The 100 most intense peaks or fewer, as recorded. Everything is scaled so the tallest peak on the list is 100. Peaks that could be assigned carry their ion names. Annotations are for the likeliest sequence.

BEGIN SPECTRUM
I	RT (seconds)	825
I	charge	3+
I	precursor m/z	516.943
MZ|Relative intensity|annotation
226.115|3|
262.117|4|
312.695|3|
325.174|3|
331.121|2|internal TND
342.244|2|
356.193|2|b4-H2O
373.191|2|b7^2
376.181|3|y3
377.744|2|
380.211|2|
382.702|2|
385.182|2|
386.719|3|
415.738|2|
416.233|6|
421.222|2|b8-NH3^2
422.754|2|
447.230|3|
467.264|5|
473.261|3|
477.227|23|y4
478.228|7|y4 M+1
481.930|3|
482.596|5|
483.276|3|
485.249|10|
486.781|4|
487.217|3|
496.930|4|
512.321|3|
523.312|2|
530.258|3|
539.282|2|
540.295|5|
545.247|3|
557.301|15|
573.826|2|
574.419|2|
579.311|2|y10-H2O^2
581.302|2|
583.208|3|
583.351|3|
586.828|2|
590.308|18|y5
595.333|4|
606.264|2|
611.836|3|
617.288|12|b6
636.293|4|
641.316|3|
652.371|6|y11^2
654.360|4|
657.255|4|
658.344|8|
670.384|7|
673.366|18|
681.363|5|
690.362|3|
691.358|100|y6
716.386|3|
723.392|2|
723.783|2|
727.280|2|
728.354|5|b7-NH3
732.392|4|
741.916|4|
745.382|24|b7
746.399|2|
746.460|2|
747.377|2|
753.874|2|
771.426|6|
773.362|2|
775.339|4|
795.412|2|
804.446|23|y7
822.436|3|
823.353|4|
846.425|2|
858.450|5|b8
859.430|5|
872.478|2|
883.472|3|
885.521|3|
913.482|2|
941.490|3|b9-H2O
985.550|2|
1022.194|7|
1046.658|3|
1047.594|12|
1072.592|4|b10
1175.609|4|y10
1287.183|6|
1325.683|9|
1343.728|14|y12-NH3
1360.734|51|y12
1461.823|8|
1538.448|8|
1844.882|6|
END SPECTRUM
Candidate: STGKENKITITNDK - 99%
Formula: C64H113N19O25
Monoisotopic mass: 1547.8155 Da
Explained intensity: 50%
Cleavages seen: 9 of 13
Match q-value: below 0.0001
Precursor neutral mass: 1547.807 Da
Stretches of unproven order: S1-T2, E5-N6, N12-K14

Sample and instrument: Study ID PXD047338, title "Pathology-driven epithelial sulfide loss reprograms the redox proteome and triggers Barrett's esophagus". Sample source (organism): Homo sapiens. Conditions of this sample: material: esophageal biopsy. Digestion of the proteins employed trypsin. Instrument of acquisition: timsTOF Pro 2.